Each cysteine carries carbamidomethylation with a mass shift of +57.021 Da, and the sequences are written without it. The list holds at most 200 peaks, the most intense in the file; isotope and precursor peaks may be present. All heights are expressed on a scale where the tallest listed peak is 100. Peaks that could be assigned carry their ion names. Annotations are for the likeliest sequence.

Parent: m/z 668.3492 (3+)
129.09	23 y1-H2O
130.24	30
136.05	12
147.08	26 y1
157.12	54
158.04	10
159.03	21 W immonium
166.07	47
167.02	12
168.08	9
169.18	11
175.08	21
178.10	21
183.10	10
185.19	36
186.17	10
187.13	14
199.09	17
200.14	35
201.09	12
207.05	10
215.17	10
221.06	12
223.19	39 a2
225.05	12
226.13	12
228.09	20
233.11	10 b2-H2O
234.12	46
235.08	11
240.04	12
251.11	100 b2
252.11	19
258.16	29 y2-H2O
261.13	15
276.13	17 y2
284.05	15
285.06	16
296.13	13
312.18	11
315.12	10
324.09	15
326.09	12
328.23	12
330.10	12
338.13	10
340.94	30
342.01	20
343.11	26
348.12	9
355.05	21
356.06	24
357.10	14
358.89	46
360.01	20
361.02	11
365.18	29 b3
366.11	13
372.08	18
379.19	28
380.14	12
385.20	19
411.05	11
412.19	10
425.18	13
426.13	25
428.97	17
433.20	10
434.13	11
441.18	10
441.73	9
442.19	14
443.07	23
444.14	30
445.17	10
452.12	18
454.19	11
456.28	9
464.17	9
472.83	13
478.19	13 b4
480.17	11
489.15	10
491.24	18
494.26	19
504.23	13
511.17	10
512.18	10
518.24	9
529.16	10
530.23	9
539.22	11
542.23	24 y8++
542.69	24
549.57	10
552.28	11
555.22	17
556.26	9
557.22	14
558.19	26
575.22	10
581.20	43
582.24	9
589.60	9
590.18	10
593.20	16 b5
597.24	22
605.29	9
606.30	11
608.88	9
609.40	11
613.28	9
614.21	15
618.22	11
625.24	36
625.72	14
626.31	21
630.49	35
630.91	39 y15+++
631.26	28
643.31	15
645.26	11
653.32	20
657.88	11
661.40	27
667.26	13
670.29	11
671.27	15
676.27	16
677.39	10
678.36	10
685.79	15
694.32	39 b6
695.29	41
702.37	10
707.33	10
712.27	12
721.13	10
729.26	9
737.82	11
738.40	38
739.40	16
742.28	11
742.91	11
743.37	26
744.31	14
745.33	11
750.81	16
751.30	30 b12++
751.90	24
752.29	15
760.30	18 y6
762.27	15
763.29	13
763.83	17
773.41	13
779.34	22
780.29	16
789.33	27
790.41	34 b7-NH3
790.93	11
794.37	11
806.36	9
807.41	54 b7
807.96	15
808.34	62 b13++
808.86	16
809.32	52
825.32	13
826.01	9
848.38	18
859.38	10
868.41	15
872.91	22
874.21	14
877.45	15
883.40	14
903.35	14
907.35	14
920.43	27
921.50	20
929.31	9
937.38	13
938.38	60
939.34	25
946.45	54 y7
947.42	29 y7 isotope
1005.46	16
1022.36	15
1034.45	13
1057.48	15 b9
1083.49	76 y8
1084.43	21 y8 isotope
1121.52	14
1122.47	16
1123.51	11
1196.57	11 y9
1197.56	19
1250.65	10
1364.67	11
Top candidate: LHNIDTLIHWQENIEK
Assignment confidence: very high
Modifications: none | Chemical formula: C90H139N25O27 | Theoretical neutral mass: 2002.0272 Da | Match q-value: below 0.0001 | From protein: Uncharacterized protein (Tery_1159, Q116Q4) | Residues: 186-201 | Stretches of unproven order: Q11-E12

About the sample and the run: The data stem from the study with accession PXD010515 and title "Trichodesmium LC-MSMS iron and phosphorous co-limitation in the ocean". This one is from Trichodesmium erythraeum IMS101. Sample details: strain: IMS101. Protease for the digest: trypsin. Acquisition was done on Orbitrap Fusion. MS2 resolution: low (0.5 m/z tolerance).